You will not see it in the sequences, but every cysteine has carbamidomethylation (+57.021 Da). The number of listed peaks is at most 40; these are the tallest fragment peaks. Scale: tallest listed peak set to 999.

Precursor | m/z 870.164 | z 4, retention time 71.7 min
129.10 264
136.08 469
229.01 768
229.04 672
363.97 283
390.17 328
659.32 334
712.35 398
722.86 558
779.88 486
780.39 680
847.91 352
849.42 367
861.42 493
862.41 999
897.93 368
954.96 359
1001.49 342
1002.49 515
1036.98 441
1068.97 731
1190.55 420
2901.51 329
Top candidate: KM[Oxidation]VGRVGDSPCLGAGGYADNDIGAVSTTGHGESIL
ID confidence: uncertain
Also possible: -
Measured neutral mass: 3476.627 Da
Marked peaks: 1068.97 (b21^2+); 722.86 (b14^2+); 861.42 (b17^2+); 779.88 (b16^2+); 136.08 (Y immonium); 712.35 (y7); 1001.49 (y10)

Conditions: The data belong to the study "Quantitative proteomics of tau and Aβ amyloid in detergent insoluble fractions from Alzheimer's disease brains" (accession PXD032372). Material from Homo sapiens was analysed. Sample details: material: frontal cortex; clinical group: Alzheimer's disease. Enzyme used for proteolysis: Lys-N. For these measurements the instrument was Orbitrap Eclipse and fragmentation was done by HCD.